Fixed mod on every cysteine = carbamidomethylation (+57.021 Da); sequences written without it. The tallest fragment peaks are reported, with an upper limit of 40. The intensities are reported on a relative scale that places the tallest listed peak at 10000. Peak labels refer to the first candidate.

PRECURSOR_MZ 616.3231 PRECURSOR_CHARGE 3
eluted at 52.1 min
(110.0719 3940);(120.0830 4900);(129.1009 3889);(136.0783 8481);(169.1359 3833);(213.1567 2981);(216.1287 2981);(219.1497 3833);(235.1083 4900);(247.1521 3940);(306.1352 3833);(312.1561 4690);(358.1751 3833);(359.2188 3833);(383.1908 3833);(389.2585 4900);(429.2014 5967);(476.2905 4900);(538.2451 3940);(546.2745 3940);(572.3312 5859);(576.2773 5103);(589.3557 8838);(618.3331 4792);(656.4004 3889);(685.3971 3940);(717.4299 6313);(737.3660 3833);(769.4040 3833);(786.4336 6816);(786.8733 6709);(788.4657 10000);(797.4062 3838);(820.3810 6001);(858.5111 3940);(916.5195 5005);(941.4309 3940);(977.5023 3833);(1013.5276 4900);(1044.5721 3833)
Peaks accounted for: 120.0830 is immonium F, 219.1497 is a2, 359.2188 is y6 2+, 389.2585 is y3, 429.2014 is int(AEEV), 476.2905 is y4, 572.3312 is y5-NH3, 576.2773 is b5, 589.3557 is y5, 717.4299 is y6, 788.4657 is y7, 916.5195 is y8, 1044.5721 is y9
Peptide: VFAEEVQQQAQLSTIR
Probability correct: 0.90
Alternatives: none
Molecular formula: C80H131N23O27; Neutral mass: 1845.947 Da; Order not fixed by the main ion series: V1-E5, V6-Q7, T14-R16

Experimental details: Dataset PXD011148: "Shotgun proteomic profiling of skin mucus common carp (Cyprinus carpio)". Organism of origin: Cyprinus carpio. Peptides were produced with trypsin as the protease. Mass spectrometer: TripleTOF 5600.